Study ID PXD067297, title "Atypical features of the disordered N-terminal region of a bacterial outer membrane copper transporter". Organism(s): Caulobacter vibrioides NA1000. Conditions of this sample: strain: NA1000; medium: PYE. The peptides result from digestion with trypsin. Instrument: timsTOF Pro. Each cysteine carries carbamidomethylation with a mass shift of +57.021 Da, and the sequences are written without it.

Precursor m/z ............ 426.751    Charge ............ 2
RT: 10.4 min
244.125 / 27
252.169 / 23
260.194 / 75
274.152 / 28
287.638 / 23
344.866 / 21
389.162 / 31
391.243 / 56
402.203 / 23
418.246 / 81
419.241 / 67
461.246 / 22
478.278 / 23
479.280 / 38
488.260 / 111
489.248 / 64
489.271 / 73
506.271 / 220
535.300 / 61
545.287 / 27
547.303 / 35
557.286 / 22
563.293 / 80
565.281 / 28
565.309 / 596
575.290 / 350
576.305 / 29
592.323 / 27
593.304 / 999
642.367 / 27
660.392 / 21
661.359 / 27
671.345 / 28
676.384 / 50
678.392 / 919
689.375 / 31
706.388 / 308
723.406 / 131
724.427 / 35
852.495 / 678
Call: RVYSSIK 0.95
Formula: C38H65N11O11; Explained intensity: 81%; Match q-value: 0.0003; From protein: Small ribosomal subunit protein uS8 (rpsH, B8H4E8); Position in protein: 86-92; Organism: Caulobacter vibrioides
Explained peaks:
mz,ion
593.304,b5
678.392,a6
852.495,parent
565.309,a5
575.290,b5-H2O
706.388,b6
506.271,b4
488.260,b4-H2O
260.194,y2
419.241,b3
489.248,b4-NH3
391.243,a3
478.278,a4